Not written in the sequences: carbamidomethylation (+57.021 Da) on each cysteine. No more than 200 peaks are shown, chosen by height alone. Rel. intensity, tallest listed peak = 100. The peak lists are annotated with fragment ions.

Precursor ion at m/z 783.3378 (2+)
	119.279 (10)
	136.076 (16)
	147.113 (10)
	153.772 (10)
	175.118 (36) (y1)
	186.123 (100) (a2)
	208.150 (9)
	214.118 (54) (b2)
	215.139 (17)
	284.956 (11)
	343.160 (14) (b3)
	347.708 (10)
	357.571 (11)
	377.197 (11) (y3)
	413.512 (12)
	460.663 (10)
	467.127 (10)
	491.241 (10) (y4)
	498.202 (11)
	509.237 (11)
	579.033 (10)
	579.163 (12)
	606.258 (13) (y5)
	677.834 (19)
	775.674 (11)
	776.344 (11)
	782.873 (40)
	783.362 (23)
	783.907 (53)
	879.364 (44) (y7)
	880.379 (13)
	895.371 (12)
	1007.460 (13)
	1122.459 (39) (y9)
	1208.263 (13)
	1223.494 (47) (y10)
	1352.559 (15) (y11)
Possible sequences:
* NVETN(deam)QCLDNMAR	55%
* NVETNQ(deam)CLDNMAR	40%
Too few site-determining ions to place the modification firmly.
Protein: Polypeptide N-acetylgalactosaminyltransferase 1 (GALNT1, Q10472)

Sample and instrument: The sample originates from Homo sapiens. Sample conditions: material: colorectal tissue, microdissected cells (FFPE); clinical group: adenoma. Digestion was done with trypsin. The fragmentation method was HCD.